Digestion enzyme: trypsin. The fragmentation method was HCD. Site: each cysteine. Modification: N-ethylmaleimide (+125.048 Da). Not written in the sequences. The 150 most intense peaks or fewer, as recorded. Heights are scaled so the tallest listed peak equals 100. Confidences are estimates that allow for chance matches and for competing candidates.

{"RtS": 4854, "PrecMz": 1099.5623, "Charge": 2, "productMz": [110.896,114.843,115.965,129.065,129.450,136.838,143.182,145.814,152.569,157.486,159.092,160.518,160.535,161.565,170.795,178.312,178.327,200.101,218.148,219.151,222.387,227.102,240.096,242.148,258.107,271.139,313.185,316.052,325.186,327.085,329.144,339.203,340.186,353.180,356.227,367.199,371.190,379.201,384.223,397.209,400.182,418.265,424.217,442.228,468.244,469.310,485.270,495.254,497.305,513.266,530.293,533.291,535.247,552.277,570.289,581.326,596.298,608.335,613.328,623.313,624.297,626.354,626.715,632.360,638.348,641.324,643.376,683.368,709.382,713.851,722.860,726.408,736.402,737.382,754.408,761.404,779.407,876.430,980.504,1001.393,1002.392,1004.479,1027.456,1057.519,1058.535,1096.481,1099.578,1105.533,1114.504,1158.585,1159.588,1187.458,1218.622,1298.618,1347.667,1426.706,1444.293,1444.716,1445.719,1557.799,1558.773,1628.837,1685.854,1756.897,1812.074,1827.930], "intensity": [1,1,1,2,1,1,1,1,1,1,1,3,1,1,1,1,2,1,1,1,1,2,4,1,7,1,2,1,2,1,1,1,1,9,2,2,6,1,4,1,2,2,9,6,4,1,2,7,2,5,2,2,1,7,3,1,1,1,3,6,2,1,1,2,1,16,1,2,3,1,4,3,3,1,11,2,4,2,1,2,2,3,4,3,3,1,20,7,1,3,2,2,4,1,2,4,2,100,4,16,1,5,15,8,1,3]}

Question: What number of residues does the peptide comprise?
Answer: 21 residues.

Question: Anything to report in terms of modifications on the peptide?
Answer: No, nothing to report.

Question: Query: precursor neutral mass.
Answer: It comes to 2197.110 Da, via (m/z − 1.00728) × 2.

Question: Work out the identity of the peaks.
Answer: 218.148: y2, 418.265: y4, 533.291: y5, 632.360: y6, 761.404: y7, 876.430: y8, 1004.479: y9, 1105.533: y10, 1218.622: y11, 1347.667: y12, 1444.716: y13, 722.860: y13 2+, 1557.799: y14, 779.407: y14 2+, 1628.837: y15, 1685.854: y16, 1756.897: y17, 1827.930: y18, 258.107: b2, 371.190: b3, 442.228: b4, 513.266: b5, 570.289: b6, 641.324: b7, 754.408: b8, 980.504: b10, 1426.706: y13-H2O, 713.851: y13-H2O 2+, 240.096: b2-H2O, 353.180: b3-H2O, 424.217: b4-H2O, 495.254: b5-H2O, 552.277: b6-H2O, 623.313: b7-H2O, 624.297: b7-NH3, 736.402: b8-H2O, 737.382: b8-NH3, 485.270: a5, 613.328: a7, 726.408: a8, 129.065: internal AG, 200.101: internal AAG, 227.102: internal PE, 242.148: internal QL, 271.139: internal AAGA, 313.185: internal QLA, 339.203: internal GALP, 340.186: internal LPE, 384.223: internal QLAA, 1445.719: y13 isotope

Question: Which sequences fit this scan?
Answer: EQLAAGALPELTQDEVDSLAK
Match probability: 99%

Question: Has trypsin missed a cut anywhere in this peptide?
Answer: Zero.

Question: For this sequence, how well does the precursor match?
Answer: The expected m/z is 1099.5630, making the error -0.6 ppm.

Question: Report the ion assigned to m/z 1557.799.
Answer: The m/z 1557.799 peak is y14, meaning the last 14 residues (LPELTQDEVDSLAK), charge 1+.

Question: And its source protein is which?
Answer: BY PROTMAP: gi|472587808|gb|EMS25304.1| indole-3-acetaldehyde reductase (NADPH) [Rhodosporidium toruloides NP11] gi|647398869|emb|CDR43119.1| RHTO0S07e08504g1_1 [Rhodosporidium toruloides] (FGENESH: predicted gene_7.284, A0A0K3CGF4, Rhodotorula toruloides), residues 260 to 280.